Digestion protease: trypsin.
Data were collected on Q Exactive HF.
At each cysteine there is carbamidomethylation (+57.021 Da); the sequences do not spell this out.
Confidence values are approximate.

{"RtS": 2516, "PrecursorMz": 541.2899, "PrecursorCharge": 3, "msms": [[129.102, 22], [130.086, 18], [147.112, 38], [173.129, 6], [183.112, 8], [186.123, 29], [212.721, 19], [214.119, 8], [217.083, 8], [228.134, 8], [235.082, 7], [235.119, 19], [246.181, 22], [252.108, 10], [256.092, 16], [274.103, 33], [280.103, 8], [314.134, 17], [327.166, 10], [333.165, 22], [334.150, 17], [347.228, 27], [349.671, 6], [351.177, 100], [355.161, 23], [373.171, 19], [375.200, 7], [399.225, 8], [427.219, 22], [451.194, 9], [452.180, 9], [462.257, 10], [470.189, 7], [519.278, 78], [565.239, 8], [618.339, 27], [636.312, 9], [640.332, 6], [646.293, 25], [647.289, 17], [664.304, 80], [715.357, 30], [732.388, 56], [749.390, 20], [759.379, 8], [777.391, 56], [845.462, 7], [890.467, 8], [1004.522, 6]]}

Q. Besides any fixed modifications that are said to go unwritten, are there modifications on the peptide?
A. Nope.

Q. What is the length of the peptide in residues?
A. Residue count: 15.

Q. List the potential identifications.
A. VNHPSEILNVGDTVK
Probability correct: 99%
Close rivals: nothing close

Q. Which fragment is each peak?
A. 351.177 b3; 664.304 b6; 519.278 y5; 777.391 b7; 732.388 y7; 147.112 y1; 274.103 internal-GDT; 715.357 y7-NH3; 186.123 a2; 618.339 y6; 347.228 y3; 646.293 b6-H2O; 246.181 y2; 333.165 b3-H2O; 129.102 y1-H2O; 427.219 internal-PSEI; 749.390 a7; 235.119 internal-HP; 373.171 internal-VGDT; 130.086 y1-NH3; 334.150 b3-NH3; 314.134 internal-PSE; 647.289 b6-NH3; 256.092 internal-GDT-H2O; 462.257 y4; 252.108 internal-NH; 451.194 internal-HPSE; 636.312 a6; 890.467 b8; 214.119 b2; 228.134 internal-LN; 759.379 b7-H2O; 217.083 internal-SE; 845.462 y8; 1004.522 b9